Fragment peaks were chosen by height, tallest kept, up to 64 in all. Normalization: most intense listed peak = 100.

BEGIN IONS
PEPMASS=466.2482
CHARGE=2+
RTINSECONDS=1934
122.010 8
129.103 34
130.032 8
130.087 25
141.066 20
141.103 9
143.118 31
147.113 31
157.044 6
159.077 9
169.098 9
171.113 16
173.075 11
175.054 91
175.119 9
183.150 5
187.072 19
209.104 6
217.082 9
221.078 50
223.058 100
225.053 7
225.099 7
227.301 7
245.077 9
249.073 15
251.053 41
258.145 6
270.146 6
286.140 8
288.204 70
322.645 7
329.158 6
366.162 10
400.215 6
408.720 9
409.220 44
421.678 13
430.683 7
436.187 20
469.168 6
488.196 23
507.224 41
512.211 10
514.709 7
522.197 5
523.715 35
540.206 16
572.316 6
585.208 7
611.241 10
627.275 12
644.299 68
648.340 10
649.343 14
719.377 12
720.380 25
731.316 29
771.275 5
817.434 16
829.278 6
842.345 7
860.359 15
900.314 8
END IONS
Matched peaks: 288.204 [y(2)]; 644.299 [b(6)]; 627.275 [b(6)-NH3]; 175.119 [y(1)]; 329.158 [b(3)]
Candidate peptides: {"RGDSIDLR": "75%"}
Neutral mass: 930.482 Da

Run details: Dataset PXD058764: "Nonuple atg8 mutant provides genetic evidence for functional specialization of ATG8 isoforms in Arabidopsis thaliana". The material is from Arabidopsis thaliana. The sample: strain: Col-0; material: seedlings, 7-day-old; extract: streptavidin pull-down of biotinylated proteins, on-bead trypsin digest. Protease: trypsin. Instrument: Orbitrap Exploris 480 (fragmentation by HCD).